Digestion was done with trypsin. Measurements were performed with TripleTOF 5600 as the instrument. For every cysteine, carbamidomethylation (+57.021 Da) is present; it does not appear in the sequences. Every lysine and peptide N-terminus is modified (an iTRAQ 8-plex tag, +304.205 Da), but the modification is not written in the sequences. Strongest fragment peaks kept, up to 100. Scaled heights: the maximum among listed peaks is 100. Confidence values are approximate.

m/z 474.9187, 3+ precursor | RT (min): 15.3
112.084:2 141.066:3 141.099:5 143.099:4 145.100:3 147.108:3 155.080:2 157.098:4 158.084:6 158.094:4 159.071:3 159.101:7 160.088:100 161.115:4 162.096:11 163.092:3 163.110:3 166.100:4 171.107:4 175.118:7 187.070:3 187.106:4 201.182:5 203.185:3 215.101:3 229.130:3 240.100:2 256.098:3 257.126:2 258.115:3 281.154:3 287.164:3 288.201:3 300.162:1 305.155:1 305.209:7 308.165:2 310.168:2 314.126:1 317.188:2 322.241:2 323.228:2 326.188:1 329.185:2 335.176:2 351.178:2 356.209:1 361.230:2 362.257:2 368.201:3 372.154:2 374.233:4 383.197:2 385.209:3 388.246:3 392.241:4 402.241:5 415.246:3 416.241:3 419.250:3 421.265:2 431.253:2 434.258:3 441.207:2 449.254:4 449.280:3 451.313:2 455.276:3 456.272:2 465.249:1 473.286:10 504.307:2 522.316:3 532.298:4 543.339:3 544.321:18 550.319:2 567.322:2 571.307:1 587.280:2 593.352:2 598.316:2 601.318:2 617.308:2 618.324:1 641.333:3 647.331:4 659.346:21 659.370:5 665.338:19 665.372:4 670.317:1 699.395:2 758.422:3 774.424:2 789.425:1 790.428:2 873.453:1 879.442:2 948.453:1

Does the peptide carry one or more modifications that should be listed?
No reportable modification.

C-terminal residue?
Residue: arginine (R).

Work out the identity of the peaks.
- 158.09: y1-NH3
- 175.12: y1
- 257.13: int AAN
- 288.20: y2
- 372.15: int DAAN
- 392.24: b1
- 402.24: y3
- 421.27: a2
- 431.25: b2-H2O
- 455.28: y4-H2O
- 473.29: y4
- 522.32: a3
- 532.30: b3-H2O
- 544.32: y5
- 550.32: b3
- 641.33: y6-H2O
- 647.33: b4-H2O
- 659.35: y6
- 665.34: b4
- 758.42: y7
- 873.45: y8
- 879.44: b6

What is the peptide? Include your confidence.
* SGTDVDAANLR	99%